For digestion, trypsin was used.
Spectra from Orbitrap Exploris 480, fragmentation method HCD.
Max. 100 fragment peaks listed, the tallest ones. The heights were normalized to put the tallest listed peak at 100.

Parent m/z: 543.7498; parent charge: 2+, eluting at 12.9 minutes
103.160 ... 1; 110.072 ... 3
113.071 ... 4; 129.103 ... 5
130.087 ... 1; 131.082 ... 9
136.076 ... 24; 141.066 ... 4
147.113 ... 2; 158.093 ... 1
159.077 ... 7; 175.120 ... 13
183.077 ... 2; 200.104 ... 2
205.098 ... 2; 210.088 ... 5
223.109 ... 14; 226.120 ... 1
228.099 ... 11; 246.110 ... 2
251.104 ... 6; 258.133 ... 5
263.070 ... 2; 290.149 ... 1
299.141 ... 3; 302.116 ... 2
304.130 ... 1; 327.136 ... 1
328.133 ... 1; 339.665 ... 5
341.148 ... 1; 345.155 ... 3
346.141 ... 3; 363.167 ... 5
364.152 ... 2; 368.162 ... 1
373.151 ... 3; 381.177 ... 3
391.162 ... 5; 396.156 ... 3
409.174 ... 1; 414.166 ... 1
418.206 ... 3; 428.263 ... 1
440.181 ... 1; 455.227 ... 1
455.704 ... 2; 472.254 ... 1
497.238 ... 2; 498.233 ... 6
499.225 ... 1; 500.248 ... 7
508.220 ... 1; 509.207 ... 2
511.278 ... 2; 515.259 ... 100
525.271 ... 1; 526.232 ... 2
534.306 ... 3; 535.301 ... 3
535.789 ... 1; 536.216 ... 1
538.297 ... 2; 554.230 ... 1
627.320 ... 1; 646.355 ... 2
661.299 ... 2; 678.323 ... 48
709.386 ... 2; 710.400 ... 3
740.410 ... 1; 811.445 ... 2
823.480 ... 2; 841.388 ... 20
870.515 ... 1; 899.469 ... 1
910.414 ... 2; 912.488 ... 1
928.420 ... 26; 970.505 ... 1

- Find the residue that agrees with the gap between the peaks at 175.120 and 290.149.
  The residue matching the gap of 115.029 is aspartate (D), residue mass 115.027.

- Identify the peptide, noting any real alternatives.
  GTSYYPQDR (confident, 99%)

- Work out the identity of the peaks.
  a2 131.08; immonium Y 136.08; b2-H2O 141.07; y1-NH3 158.09; b2 159.08; y1 175.12; int(SY-CO) 223.11; int(PQ) 226.12; b3-H2O 228.10; b3 246.11; int(SY) 251.10; y4^2+ 258.13; y2 290.15; int(YY-CO) 299.14; int(YY) 327.14; y5^2+ 339.67; int(PQD) 341.15; a4 381.18; b4-H2O 391.16; int(SYY-H2O) 396.16; b4 409.17; int(SYY) 414.17; y3 418.21; y7-H2O^2+ 455.70; y4-NH3 498.23; y4 515.26; b5-H2O 554.23; y5-NH3 661.30; y5 678.32; y6 841.39; y7-H2O 910.41; y7 928.42

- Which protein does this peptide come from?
  AMP phosphorylase (MMP0327, Q6M0E4, Methanococcus maripaludis), residues 27 to 35.

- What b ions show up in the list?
  b2, b3 and b4.

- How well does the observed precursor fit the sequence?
  We calculate m/z 543.7462, so the error is +6.7 ppm.